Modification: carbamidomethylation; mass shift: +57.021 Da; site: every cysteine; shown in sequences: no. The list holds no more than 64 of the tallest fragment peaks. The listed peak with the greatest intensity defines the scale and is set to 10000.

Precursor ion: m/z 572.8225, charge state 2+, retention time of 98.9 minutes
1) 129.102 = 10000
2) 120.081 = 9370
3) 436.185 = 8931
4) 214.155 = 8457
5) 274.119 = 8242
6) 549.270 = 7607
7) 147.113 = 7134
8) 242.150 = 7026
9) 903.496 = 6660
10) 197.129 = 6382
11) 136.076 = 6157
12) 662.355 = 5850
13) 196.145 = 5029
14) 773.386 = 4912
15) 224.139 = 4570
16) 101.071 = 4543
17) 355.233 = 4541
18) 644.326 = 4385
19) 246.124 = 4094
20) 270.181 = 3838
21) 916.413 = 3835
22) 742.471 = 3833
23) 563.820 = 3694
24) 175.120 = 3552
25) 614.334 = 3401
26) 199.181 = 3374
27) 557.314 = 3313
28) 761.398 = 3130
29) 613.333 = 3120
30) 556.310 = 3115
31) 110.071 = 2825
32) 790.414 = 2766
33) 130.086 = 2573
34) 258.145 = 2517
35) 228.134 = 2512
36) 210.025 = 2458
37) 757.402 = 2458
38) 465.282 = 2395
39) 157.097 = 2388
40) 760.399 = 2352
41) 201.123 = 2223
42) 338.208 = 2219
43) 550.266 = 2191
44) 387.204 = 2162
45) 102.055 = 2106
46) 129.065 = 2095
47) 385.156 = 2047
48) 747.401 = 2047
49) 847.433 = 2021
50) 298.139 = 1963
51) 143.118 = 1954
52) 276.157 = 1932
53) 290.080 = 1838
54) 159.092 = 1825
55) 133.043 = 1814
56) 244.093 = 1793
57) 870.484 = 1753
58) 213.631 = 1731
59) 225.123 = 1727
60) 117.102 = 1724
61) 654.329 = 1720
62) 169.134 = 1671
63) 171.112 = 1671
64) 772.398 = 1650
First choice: QLLQLLCEK
Estimated probability: 0.99
Precursor error: -1.5 ppm | Intensity explained: 51% | Neutral mass: 1143.630 Da
Ions assigned: 147.113 y1, 276.157 y2, 436.185 y3, 549.270 y4, 662.355 y5, 790.414 y6, 903.496 y7, 242.150 b2, 355.233 b3, 129.102 y1-H2O, 130.086 y1-NH3, 258.145 y2-H2O, 772.398 y6-H2O, 773.386 y6-NH3, 224.139 b2-H2O, 225.123 b2-NH3, 338.208 b3-NH3, 465.282 b4-H2O, 101.071 a1, 214.155 a2, 563.820 p-H2O²⁺, 274.119 internal LC, 290.080 internal CE, 387.204 internal LLC, 102.055 imm(E), 133.043 imm(C(cam))

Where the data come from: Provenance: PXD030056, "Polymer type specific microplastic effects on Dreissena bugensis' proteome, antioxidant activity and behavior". Origin (species): Dreissena rostriformis bugensis. Sample details: material: digestive gland. enzyme=trypsin. Run on Q Exactive HF-X.